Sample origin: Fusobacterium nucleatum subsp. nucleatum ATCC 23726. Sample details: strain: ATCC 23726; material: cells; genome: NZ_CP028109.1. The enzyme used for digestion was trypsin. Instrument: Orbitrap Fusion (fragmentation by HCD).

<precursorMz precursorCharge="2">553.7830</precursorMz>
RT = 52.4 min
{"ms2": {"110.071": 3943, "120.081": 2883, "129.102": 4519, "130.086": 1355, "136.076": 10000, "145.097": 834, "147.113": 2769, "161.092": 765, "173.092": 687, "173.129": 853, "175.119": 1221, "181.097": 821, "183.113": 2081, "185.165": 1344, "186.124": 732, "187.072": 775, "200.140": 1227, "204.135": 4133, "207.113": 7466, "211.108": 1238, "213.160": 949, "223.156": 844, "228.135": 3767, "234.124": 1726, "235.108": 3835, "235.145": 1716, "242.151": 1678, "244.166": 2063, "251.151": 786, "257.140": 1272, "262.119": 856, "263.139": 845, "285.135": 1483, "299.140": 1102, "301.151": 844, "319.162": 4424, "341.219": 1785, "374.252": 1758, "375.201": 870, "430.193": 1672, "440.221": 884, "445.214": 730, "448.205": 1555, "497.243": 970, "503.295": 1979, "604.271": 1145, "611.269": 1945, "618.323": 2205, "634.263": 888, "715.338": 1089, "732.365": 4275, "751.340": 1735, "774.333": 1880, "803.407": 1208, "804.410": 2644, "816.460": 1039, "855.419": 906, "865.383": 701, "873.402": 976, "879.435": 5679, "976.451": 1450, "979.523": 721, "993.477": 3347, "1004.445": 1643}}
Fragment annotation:
ion	m/z
y1	147.113
y3	374.252
y4	503.295
y5	618.323
y6	732.365
y7	879.435
y7 2+	440.221
y8	993.477
y8 2+	497.243
b2	228.135
b3	375.201
b5	604.271
y1-H2O	129.102
y1-NH3	130.086
y5-NH3 2+	301.151
y6-NH3	715.338
y8-NH3	976.451
b2-NH3	211.108
a2	200.140
imm(F)	120.081
Best match: INFNDEARK
P(correct): 0.99
Lower-ranked matches: none in contention
Modified residues: none; Molecular formula: C47H75N15O16; Calculated mass: 1105.5516 Da; Error: -0.2 ppm; Share of listed intensity explained: 35%; Backbone bonds with an ion: 7 of 8; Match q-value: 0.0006; Organism: Fusobacterium nucleatum; Neutral mass: 1105.551 Da; Peptide ends: one end was not made by the enzyme